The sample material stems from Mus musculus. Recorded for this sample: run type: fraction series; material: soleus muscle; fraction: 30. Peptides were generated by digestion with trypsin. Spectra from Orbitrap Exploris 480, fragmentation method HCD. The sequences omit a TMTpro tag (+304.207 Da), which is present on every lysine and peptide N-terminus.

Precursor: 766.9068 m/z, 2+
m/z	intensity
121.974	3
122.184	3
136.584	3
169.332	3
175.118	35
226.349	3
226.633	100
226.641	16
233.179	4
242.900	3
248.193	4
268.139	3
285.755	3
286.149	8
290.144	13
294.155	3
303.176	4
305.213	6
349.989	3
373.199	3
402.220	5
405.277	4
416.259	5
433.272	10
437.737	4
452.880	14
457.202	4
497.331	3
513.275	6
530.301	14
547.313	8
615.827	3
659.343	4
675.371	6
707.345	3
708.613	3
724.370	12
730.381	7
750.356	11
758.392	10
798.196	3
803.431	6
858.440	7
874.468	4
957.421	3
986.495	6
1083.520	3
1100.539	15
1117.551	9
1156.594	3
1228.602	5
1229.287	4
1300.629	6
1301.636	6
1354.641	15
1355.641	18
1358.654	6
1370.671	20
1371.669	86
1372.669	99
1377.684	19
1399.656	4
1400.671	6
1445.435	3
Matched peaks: y1 +R (175.118); y2 +Q (303.176); y3 +L (416.259); y4 +N (530.301); y5 +E (659.343); y6 +A (730.381); y7 +Q (858.440); y8 +Q (986.495); y9 +N (1100.539); b1 +Q (433.272); b2 +N (547.313); b3 +Q (675.371); b4 +Q (803.431); b5 +A (874.468); b7 +EN (1117.551); y2-NH3 (286.149); y4-NH3 (513.275); y9-NH3 (1083.520); a1 (405.277); precursor-NH3(2+) (758.392); QQAE internal (457.202); intact tag (305.213)
Plausible peptides:
1. QNQQAENLQR - confident
Calculated mass: 1531.8028 Da; Mass error: -2.4 ppm; Matched intensity: 25%; Cleavages seen: 9 of 9; Taxon: Mus musculus; Neutral mass: 1531.799 Da; Stretches of unproven order: none